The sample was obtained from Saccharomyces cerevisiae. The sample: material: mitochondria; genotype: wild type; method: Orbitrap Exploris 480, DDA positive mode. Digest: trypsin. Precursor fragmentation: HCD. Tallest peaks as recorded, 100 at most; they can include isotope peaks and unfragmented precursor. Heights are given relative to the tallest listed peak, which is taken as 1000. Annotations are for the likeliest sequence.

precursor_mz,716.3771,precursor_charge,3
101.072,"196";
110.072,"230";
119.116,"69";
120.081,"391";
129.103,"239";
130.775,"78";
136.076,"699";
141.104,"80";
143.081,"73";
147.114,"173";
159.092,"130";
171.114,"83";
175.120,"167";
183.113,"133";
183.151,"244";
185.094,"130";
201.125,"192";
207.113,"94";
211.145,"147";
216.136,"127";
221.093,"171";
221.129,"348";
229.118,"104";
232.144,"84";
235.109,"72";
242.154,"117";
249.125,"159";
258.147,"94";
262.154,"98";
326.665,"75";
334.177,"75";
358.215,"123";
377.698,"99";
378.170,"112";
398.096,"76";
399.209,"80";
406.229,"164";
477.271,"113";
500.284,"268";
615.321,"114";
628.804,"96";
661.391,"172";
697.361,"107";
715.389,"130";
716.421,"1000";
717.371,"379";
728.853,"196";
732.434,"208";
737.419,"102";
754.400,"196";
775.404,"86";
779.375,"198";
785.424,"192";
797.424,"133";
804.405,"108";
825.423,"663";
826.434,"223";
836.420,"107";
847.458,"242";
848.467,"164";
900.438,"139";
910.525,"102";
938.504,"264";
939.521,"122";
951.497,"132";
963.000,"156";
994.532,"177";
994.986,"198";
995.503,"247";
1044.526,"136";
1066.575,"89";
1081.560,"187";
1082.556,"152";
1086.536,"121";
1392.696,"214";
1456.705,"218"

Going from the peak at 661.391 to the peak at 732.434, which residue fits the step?
The interval measures 71.043 and matches alanine (A), residue mass 71.037.

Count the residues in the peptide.
Its length is 21 residues.

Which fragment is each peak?
y1 (147.114) | y4 (406.229) | y5 (477.271) | y7 (661.391) | y8 (732.434) | y9 (847.458) | y10 (994.532) | y11 (1081.560) | b4++ (249.125) | b6 (697.361) | b7 (754.400) | b7++ (377.698) | b8 (825.423) | b9 (938.504) | b10 (1066.575) | b15++ (779.375) | y1-H2O (129.103) | internal-SIG (258.147) | imm(Q) (101.072) | imm(F) (120.081) | y9 iso1 (848.467) | y11 iso1 (1082.556)

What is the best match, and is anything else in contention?
* NERPSIGALQSFDAALATGTK (very strong)

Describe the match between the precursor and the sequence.
Error +3.5 ppm vs. calculated m/z 716.3746.